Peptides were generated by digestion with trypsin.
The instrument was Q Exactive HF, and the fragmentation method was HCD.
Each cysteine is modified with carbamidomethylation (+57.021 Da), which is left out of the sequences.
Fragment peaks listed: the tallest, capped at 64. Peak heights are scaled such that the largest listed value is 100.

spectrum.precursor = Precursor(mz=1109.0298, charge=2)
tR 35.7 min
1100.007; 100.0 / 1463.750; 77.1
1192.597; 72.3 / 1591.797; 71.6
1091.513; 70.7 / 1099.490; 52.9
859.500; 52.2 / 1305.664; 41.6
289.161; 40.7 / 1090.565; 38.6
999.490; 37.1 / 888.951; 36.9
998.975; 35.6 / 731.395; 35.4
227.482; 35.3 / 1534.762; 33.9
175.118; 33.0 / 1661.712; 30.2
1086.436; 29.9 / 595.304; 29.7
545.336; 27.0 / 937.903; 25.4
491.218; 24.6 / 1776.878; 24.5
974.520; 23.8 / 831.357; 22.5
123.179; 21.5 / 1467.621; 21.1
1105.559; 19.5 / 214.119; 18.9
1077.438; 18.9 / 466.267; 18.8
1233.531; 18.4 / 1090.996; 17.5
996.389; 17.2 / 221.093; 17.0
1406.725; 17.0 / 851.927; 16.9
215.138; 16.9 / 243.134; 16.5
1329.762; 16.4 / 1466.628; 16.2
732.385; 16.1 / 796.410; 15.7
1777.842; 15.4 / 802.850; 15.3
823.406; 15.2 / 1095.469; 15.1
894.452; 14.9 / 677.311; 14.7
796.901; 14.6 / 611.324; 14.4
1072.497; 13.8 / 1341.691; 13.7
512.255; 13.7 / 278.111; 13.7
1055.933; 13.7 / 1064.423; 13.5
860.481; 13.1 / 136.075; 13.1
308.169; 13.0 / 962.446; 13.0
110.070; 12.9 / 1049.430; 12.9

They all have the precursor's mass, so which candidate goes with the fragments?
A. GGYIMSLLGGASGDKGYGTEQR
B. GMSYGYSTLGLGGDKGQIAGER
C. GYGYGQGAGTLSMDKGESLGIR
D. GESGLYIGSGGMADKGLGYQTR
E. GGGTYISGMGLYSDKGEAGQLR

Candidate C.

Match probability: 99%
Ions assigned: {"prec-H2O(2+)": 1100.007, "y_14": 1463.750, "y_11": 1192.597, "y_16": 1591.797, "y_8": 859.500, "y_12": 1305.664, "y_18(2+)": 888.951, "y_20(2+)": 998.975, "y_7": 731.395, "y_15": 1534.762, "y_1": 175.118, "y_5": 545.336, "y_18": 1776.878, "y_9": 974.520, "y_10": 1105.559, "b_2": 221.093, "y_13": 1406.725, "y_17-NH3(2+)": 851.927, "internal-TL": 215.138, "y_14(2+)": 732.385, "y_16(2+)": 796.410, "b_12-NH3": 1095.469, "b_3": 278.111, "Y immonium": 136.075}